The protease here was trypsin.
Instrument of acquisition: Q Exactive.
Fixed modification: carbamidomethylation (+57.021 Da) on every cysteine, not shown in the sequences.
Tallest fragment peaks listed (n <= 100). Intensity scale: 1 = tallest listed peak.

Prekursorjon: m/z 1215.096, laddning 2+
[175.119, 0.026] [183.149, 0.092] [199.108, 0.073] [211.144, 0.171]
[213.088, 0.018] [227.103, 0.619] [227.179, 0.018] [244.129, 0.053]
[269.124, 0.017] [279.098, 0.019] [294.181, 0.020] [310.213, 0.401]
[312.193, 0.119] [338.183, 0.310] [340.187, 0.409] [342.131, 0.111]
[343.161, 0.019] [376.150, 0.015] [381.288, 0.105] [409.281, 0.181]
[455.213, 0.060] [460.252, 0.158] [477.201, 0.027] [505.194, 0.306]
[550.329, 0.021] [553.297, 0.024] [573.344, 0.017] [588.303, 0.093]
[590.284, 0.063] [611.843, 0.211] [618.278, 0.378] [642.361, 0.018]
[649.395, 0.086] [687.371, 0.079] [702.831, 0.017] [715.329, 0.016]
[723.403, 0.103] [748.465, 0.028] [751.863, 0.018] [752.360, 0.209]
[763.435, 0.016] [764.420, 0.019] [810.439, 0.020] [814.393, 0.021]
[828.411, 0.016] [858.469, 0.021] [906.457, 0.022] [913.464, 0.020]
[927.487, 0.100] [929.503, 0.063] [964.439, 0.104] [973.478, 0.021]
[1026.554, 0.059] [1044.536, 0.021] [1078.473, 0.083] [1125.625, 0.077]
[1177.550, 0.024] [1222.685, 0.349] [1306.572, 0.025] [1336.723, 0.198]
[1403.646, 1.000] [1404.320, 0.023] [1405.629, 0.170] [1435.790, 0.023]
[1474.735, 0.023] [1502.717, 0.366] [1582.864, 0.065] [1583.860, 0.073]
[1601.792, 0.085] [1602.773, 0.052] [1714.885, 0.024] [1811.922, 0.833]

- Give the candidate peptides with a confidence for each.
  YDPEIPLVVPEVNPDAVEDYR
How sure: very strong, 99%

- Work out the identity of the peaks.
  1403.646,y12
1811.922,y16
227.103,internal PE
340.187,internal PEI
310.213,internal PLV
618.278,b5
1502.717,y13
338.183,y2
505.194,b4
752.360,y6
409.281,internal PLVV
211.144,internal IP
342.131,internal DPE
964.439,y8
927.487,b8
183.149,internal IP-CO
649.395,internal PEIPLV
1601.792,y14
1078.473,y9
199.108,internal PE-CO
590.284,a5
455.213,internal DPEI
1026.554,b9
477.201,a4
175.119,y1
1177.550,y10
906.457,y16^2
550.329,internal PEIPL
343.161,internal EVN
279.098,b2
751.863,y13^2
213.088,internal DP
715.329,b6
828.411,b7
376.150,b3

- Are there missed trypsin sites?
  No.